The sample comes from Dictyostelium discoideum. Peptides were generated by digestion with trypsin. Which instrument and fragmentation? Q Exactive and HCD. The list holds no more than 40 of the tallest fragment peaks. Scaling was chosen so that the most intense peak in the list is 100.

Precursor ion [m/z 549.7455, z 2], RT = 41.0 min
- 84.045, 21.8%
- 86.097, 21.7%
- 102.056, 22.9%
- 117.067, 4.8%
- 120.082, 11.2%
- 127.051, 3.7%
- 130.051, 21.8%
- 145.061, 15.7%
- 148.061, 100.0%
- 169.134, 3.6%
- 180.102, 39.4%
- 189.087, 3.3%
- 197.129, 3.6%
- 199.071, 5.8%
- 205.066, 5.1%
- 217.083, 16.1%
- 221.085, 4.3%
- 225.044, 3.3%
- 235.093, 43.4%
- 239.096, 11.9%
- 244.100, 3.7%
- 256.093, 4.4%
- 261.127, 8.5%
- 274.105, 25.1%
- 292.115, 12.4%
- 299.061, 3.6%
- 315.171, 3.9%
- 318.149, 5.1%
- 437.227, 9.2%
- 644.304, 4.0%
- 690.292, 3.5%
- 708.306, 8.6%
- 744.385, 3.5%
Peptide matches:
1. LM[Oxidation]GFEGGVGSE 99%
Modified residues: oxidation on M2; Elemental formula: C46H71N11O18S; Calculated monoisotopic mass: 1097.4699 Da; Explained intensity: 78%; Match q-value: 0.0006; Order not shown by the fragments: L1-M2, F4-G7
Labelled peaks: Imm-E-H2O = 84.045, Imm-L/I = 86.097, Imm-E = 102.056, GS-CO internal = 117.067, Imm-F = 120.082, GS-H2O internal = 127.051, y1-H2O = 130.051, GS internal = 145.061, y1 = 148.061, b2-CH4SO = 197.129, M[Oxidation]G internal = 205.066, y2-H2O = 217.083, y2 = 235.093, b2 = 261.127, y3-H2O = 274.105, y3 = 292.115, b3 = 318.149, b7-CH4SO = 644.304, b7-H2O = 690.292, b7 = 708.306